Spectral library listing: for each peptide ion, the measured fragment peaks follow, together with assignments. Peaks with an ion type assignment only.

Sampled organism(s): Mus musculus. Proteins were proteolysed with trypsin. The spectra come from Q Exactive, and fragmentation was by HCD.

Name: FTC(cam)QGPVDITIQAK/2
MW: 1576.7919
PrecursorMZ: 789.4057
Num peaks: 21
133.043 34 immonium C(cam)
218.148 6 y2
221.128 16 a2
231.112 9 b2-H2O
249.122 9 b2
262.084 11 TC(cam) internal
289.096 35 C(cam)Q internal
312.157 8 PVD internal
329.182 10 y3-NH3
346.120 11 C(cam)QG internal
346.208 23 y3
391.144 26 b3-H2O
409.153 8 b3
459.297 15 y4
537.214 8 b4
560.341 26 y5
673.423 17 y6
984.580 50 y9
1041.596 100 y10
1152.626 23 y11-NH3
1169.646 12 y11
Estimated probability: 99%

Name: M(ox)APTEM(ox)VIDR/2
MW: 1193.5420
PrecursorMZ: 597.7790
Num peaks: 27
155.081 4 b2-CH4SO
171.112 6 PT-CO internal
175.119 24 y1
191.085 100 a2
199.107 10 PT internal
219.080 33 b2
290.146 8 y2
310.141 2 PTE-H2O internal
316.133 2 b3
328.152 3 PTE internal
403.230 8 y3
456.744 14 y8-CH4SO++
475.189 4 PTEM(ox) internal
479.737 8 y8-H2O++
488.743 97 y8++
502.300 6 y4
565.778 13 precursor-CH4SO++
585.337 7 y5-CH4SO
649.335 12 y5
714.374 10 y6-CH4SO
778.378 22 y6
815.427 14 y7-CH4SO
879.425 25 y7
912.478 79 y8-CH4SO
958.468 6 y8-H2O
976.477 92 y8
1047.518 5 y9
Estimated probability: 99%

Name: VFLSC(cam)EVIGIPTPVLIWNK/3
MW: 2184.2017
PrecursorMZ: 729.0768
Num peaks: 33
143.118 13 IG-CO internal
169.133 29 PV-CO internal
171.113 76 IG internal
197.128 29 PV internal
199.108 62 PT internal
219.149 55 a2
247.144 31 b2
261.156 23 y2
290.079 8 C(cam)E internal
301.131 9 WN internal
310.212 41 PVL internal
377.113 22 SC(cam)E internal
389.148 21 C(cam)EV internal
395.227 16 PTPV internal
423.297 22 PVLI internal
447.233 38 y3
476.181 17 SC(cam)EV internal
508.313 21 PTPVL internal
560.323 20 y4
589.269 17 b5-H2O
609.377 10 PVLIW internal
621.402 21 PTPVLI internal
673.402 49 y5
708.336 10 a6
718.323 12 b6-H2O
736.334 26 b6
772.476 18 y6
817.400 11 b7-H2O
835.402 33 b7
869.527 100 y7
1005.502 20 b9
1049.613 22 y9-H2O
1067.628 94 y9
Estimated probability: 99%

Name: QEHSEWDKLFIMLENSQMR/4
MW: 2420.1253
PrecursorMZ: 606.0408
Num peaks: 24
175.119 25 y1
215.139 13 LE-CO internal
233.165 11 LF-CO internal
243.134 13 LE internal
261.159 17 LF internal
289.133 7 y2-NH3
306.160 15 y2
377.158 7 b3-H2O
395.169 8 b3
434.219 18 y3
521.250 49 y4
568.259 9 b9-H2O++
593.233 9 b5-H2O
618.273 24 y5-NH3
635.294 100 y5
641.797 10 b10-H2O++
642.296 14 b10-H2O++ isotope
746.330 17 y6-H2O
747.310 31 y6-NH3
764.336 72 y6
860.394 15 y7-NH3
895.330 12 b7-NH3
912.356 17 b7
991.438 9 y8-NH3
Estimated probability: 99%